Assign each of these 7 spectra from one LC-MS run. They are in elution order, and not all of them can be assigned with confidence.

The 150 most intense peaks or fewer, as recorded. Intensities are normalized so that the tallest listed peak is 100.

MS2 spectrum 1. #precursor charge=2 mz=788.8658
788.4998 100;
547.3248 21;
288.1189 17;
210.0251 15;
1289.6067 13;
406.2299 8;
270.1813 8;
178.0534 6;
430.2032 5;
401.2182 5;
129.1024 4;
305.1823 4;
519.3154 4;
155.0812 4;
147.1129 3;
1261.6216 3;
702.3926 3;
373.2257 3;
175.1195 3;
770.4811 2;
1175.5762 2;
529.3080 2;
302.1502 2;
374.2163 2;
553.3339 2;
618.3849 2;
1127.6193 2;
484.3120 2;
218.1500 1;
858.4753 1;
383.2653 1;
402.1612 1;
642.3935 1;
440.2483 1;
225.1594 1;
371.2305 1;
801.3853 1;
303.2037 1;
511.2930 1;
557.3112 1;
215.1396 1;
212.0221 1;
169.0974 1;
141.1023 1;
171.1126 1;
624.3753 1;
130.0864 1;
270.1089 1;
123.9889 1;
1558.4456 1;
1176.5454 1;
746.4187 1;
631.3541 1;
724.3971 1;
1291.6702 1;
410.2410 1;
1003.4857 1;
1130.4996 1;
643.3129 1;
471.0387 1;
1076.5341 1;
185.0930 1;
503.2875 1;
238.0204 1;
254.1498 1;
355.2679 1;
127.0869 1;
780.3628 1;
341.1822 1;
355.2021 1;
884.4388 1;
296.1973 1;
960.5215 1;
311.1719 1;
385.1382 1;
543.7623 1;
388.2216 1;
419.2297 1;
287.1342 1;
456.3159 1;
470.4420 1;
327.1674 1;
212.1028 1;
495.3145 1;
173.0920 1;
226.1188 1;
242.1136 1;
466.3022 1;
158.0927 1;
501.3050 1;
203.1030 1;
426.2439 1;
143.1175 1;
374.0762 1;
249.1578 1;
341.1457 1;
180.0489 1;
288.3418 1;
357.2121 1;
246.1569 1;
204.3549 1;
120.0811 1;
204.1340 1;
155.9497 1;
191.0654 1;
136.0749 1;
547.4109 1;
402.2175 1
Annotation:
191.0654  y2+ +GD
288.1189  y3+ +P
402.1612  y4+ +N
430.2032  b4+
643.3129  b7+ +GGV
801.3853  b9+ +SA
1003.4857  b11+ +TT
1175.5762  b13+ +TA
1289.6067  b14+ +N
270.1089  y3-H2O+
385.1382  y4-NH3+
1130.4996  y13-NH3+
543.7623  b12-H2O++
287.1342  internal-TAN
Best candidate: RSADGGVSATTTANPGD, likely

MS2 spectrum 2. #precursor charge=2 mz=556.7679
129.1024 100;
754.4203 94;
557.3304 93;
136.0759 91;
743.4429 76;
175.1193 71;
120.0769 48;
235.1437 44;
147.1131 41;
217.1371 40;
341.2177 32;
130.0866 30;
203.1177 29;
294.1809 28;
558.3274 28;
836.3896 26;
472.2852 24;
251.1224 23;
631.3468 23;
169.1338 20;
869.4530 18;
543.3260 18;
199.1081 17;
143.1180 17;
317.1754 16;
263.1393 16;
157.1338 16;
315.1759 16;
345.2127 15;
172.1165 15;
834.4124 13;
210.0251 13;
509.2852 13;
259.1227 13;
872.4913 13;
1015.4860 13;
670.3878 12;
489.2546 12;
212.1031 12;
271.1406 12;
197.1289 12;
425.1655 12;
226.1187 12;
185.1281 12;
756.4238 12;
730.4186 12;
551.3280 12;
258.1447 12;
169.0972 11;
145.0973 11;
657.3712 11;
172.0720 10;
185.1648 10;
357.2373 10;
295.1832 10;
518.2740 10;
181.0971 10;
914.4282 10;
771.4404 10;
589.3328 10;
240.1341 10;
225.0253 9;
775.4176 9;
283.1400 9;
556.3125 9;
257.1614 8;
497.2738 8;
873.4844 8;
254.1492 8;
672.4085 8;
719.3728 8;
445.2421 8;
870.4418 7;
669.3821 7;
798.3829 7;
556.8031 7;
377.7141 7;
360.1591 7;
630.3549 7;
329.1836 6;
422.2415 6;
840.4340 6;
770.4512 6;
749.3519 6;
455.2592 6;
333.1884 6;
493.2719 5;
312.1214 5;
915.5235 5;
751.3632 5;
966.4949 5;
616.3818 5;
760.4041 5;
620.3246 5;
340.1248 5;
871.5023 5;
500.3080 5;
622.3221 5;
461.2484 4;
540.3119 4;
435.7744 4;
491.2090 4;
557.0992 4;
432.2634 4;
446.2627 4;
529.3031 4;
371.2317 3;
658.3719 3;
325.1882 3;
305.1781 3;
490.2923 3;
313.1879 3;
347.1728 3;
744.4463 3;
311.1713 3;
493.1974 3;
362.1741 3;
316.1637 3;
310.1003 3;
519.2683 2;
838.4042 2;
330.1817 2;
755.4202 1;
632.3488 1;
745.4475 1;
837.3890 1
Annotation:
147.1131  y1+ +K
422.2415  y3+ +FQ
493.2719  y4+ +A
622.3221  y5+ +E
751.3632  y6+ +E
914.4282  y7+ +Y
1015.4860  y8+ +T
199.1081  b2+ +PT
362.1741  b3+ +Y
491.2090  b4+ +E
129.1024  y1-H2O+
130.0866  y1-NH3+
257.1614  y2-H2O+
258.1447  y2-NH3+
181.0971  b2-H2O+
136.0759  immonium Y
Best candidate: PTYEEAFQK, very likely

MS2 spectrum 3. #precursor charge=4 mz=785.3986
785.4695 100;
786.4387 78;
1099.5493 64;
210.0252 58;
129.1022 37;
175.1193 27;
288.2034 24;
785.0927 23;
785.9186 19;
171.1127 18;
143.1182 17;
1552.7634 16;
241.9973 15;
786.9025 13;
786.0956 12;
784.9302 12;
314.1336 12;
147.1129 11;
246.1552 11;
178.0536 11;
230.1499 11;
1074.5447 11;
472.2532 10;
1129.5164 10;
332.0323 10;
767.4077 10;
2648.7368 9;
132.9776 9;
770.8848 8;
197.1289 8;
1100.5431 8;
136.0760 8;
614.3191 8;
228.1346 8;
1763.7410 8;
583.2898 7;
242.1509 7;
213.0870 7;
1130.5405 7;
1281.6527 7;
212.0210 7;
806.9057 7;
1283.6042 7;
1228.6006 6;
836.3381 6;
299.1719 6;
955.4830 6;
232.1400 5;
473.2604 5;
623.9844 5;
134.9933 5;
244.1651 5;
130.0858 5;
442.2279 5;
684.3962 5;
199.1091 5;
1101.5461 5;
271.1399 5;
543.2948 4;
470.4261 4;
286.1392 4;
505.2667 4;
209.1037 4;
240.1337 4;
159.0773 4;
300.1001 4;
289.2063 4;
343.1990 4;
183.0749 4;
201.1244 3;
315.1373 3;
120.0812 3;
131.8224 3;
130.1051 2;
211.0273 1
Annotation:
175.1193  y1+ +R
246.1552  y2+ +A
472.2532  y4+ +PE
543.2948  y5+ +A
614.3191  y6+ +A
1099.5493  y11+
770.8848  y15++
955.4830  y19++
171.1127  b2+ +VA
242.1509  b3+ +A
1129.5164  b11+
1228.6006  b12+ +V
1281.6527  b13-H2O+
143.1182  a2+
1101.5461  a11+
240.1337  internal-AAP
286.1392  internal-SPT
299.1719  internal-AVQ
314.1336  internal-PDT
442.2279  internal-EKSP
315.1373  internal-PDT iso1
473.2604  y4+ iso1
1100.5431  y11+ iso1
Best candidate: VAASEEKSPTEVAVQAPDTKPTETGAAPEAR via the M+1 peak, very likely

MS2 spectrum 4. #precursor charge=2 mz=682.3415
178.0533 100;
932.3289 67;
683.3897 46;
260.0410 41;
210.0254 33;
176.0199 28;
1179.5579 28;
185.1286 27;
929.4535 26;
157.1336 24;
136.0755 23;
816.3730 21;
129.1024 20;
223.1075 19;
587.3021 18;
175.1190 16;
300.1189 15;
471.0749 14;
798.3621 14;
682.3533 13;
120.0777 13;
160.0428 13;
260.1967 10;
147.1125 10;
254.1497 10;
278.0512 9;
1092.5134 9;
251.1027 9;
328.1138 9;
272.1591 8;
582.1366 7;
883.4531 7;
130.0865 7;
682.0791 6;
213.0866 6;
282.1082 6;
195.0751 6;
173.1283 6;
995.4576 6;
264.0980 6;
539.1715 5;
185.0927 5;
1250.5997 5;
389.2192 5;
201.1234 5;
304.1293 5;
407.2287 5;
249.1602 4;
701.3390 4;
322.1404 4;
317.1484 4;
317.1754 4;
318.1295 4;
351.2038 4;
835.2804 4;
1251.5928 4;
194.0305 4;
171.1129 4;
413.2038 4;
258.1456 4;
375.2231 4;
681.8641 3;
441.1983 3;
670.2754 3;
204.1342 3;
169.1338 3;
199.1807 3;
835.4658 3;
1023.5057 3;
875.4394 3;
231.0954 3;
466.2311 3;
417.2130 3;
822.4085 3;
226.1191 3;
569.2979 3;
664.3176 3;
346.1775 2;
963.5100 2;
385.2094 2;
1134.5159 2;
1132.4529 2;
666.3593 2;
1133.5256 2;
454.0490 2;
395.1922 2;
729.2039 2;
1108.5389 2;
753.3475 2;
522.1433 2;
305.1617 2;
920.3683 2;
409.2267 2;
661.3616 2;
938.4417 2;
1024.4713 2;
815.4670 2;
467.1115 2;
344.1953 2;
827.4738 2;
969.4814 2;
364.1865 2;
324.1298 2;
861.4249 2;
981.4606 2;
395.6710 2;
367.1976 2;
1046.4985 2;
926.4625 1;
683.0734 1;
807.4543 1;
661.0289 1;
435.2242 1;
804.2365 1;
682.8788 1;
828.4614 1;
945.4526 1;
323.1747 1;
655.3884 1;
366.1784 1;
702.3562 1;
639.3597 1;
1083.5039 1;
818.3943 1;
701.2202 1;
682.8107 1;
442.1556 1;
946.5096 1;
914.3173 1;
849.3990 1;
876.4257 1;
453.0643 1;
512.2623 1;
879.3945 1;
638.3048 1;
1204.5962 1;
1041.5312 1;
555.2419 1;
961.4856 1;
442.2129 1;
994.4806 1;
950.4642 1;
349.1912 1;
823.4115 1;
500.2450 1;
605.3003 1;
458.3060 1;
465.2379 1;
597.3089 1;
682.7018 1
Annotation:
147.1125  y1+ +K
260.1967  y2+ +I
375.2231  y3+ +D
587.3021  y5+ +PD
701.3390  y6+ +N
816.3730  y7+ +S(fo)
929.4535  y8+ +I
465.2379  y8++
1092.5134  y9+ +Y
1179.5579  y10+ +S
1250.5997  y11+ +A
185.1286  b2+ +IA
272.1591  b3+ +S
435.2242  b4+ +Y
129.1024  y1-H2O+
130.0865  y1-NH3+
569.2979  y5-H2O+
798.3621  y7-H2O+
254.1497  b3-H2O+
417.2130  b4-H2O+
157.1336  a2+
407.2287  a4+
304.1293  internal-ASY-H2O
322.1404  internal-ASY
328.1138  internal-PDD
346.1775  internal-SYI-H2O
364.1865  internal-SYI
441.1983  internal-PDDI
442.1556  internal-S(fo)NPD
136.0755  immonium Y
1251.5928  y11+ iso1
Best candidate: IASYIS(fo)NPDDIK, very likely

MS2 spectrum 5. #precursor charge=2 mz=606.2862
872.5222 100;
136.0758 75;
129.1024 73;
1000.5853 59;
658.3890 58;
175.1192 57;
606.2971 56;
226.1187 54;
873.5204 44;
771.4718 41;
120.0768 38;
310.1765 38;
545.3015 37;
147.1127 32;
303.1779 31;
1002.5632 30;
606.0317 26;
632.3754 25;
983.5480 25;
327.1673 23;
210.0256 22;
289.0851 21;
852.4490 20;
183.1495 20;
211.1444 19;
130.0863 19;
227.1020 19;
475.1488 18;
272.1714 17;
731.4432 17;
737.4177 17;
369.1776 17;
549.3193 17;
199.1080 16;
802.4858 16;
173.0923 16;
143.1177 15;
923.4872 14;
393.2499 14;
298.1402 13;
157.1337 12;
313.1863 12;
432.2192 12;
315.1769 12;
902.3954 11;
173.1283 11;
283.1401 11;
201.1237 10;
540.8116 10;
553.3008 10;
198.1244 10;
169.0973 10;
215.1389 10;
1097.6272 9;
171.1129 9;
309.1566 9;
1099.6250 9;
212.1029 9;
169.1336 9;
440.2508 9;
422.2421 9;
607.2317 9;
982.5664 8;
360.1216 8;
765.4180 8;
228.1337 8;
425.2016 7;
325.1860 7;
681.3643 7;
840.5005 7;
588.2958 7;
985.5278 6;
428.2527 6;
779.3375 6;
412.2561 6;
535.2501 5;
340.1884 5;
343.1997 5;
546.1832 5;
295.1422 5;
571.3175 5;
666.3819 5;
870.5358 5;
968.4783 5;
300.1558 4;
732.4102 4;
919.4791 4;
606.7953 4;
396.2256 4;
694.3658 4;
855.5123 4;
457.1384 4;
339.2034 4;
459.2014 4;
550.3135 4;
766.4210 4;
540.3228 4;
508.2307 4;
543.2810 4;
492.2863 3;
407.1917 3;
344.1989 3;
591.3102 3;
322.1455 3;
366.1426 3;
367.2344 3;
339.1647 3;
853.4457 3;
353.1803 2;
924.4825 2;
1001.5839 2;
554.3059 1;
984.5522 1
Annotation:
147.1127  y1+ +K
310.1765  y2+ +Y
425.2016  y3+ +D
553.3008  y4+ +K
666.3819  y5+ +I
737.4177  y6+ +A
852.4490  y7+ +D
923.4872  y8+ +A
289.0851  b2+ +(fo)-EM
360.1216  b3+ +A
475.1488  b4+ +D
546.1832  b5+ +A
902.3954  b8+ +IKD
129.1024  y1-H2O+
130.0863  y1-NH3+
407.1917  y3-H2O+
325.1860  y5-NH3++
457.1384  b4-H2O+
300.1558  internal-DAI
428.2527  internal-DAIK
136.0758  immonium Y
554.3059  y4+ iso1
853.4457  y7+ iso1
924.4825  y8+ iso1
Best candidate: (fo)-EMADAIKDYK, very likely

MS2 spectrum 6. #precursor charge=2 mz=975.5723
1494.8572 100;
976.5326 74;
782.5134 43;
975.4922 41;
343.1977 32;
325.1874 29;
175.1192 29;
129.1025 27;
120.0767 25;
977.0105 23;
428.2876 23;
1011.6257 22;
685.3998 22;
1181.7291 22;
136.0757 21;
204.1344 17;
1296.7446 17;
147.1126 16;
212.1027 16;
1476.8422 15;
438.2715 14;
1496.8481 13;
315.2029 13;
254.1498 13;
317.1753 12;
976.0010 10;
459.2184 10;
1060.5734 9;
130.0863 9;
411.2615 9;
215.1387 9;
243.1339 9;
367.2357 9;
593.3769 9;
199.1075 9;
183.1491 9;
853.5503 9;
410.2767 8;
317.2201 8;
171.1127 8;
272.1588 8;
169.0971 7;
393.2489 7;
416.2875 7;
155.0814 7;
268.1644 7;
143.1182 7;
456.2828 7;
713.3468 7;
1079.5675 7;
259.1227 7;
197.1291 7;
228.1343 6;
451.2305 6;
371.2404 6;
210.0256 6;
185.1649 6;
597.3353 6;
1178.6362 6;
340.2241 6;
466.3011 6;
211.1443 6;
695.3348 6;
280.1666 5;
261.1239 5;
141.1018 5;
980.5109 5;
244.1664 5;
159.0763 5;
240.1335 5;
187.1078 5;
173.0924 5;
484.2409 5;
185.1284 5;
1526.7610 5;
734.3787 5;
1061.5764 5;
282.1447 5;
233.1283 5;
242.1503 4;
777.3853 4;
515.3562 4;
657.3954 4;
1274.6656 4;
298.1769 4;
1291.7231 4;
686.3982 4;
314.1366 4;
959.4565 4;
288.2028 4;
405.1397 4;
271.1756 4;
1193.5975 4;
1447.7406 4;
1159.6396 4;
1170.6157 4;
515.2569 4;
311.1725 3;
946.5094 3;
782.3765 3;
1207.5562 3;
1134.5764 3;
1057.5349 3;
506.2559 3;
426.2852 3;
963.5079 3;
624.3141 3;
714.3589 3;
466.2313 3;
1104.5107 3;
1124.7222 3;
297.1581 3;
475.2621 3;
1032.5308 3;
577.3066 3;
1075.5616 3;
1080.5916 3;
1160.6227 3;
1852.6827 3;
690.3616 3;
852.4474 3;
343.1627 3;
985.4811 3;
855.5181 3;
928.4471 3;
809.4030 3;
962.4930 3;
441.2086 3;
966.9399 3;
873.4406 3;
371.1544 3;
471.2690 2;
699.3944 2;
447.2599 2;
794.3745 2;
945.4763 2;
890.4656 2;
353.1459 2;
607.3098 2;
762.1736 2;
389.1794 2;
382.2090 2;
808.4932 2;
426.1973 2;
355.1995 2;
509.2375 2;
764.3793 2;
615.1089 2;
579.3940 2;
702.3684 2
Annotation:
147.1126  y1+ +K
204.1344  y2+ +G
317.2201  y3+ +I
416.2875  y4+ +V
515.3562  y5+ +V
782.5134  y8+ +PGL
853.5503  y9+ +A
1011.6257  y11+ +GT
1181.7291  y13+ +GI
1296.7446  y14+ +D
699.3944  y15++ +T
1494.8572  y16+ +P
171.1127  b2+ +LG
272.1588  b3+ +T
343.1977  b4+ +A
456.2828  b5+ +L
129.1025  y1-H2O+
130.0863  y1-NH3+
187.1078  y2-NH3+
1476.8422  y16-H2O+
254.1498  b3-H2O+
325.1874  b4-H2O+
438.2715  b5-H2O+
1079.5675  b12-H2O+
143.1182  a2+
244.1664  a3+
315.2029  a4+
428.2876  a5+
141.1018  internal-AP-CO
155.0814  internal-PG
159.0763  internal-GT
169.0971  internal-AP
173.0924  internal-TA
183.1491  internal-LP-CO
185.1284  internal-AL
199.1075  internal-PT
211.1443  internal-LP
228.1343  internal-GIG
268.1644  internal-PGL
314.1366  internal-PTD
343.1627  internal-DGIG
367.2357  internal-PGLV
371.1544  internal-PTDG
466.3011  internal-PGLVV
484.2409  internal-PTDGI
Best candidate: LGTALPTDGIGTAPGLVVIGK, near certain

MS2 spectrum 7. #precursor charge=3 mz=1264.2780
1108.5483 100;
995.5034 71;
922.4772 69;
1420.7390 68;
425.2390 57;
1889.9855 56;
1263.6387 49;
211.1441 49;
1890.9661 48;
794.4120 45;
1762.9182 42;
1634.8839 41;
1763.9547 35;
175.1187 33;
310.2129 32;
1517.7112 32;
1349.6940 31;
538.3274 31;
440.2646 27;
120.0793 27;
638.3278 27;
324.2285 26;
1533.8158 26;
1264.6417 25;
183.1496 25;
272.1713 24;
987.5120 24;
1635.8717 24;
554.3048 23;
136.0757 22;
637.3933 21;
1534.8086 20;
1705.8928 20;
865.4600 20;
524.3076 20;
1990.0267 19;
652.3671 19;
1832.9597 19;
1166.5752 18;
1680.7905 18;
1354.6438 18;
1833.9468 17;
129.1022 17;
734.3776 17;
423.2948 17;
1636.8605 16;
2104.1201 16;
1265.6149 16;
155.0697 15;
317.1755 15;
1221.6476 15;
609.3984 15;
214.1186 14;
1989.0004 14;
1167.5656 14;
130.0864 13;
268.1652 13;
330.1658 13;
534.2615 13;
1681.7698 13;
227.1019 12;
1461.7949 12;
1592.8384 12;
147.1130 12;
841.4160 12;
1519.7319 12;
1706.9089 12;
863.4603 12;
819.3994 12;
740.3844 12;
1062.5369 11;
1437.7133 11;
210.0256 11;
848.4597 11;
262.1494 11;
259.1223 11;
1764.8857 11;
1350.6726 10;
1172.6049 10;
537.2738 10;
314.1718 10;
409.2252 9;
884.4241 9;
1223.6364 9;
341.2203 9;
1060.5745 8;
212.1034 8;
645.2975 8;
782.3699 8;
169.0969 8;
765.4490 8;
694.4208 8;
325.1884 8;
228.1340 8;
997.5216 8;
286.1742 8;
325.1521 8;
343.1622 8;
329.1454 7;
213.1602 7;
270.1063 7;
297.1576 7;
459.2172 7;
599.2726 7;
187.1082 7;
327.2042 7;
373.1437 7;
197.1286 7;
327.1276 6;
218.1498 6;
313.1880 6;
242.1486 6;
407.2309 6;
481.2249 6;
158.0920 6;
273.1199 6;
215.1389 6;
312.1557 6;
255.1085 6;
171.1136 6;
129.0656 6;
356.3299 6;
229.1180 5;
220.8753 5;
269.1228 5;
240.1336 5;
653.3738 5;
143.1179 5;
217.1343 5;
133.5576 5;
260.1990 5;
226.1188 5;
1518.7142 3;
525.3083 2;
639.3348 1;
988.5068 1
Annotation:
175.1187  y1+ +R
272.1713  y2+ +P
440.2646  y4+ +PA
554.3048  y5+ +N
740.3844  y6+ +W
995.5034  y9+ +PGT
1166.5752  y11+ +GN
1354.6438  y13+ +ST
1517.7112  y14+ +Y
1680.7905  y15+ +Y
214.1186  b3+ +VGG
158.0920  y1-NH3+
537.2738  y5-NH3+
129.1022  a2+
136.0757  immonium Y
1518.7142  y14+ iso1
Best candidate: VGGGTTWGWYSYDPELNLLYYSTGNPGTWNPAPR via the M+1 peak, likely; else VGGGTTWGWYSYDPELN(deam)LLYYSTGNPGTWNPAPR, long shot

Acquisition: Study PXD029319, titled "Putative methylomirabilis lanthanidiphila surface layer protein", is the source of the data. The sample derives from Candidatus Methylomirabilis lanthanidiphila. Conditions of this sample: material: enriched S-layer patches from bioreactor enrichment culture; medium: nitrite mineral medium with methane; extract: S-layer enrichment (SDS boiling, ultracentrifugation). Enzymatic digestion was performed using trypsin. Instrument of acquisition: Q Exactive.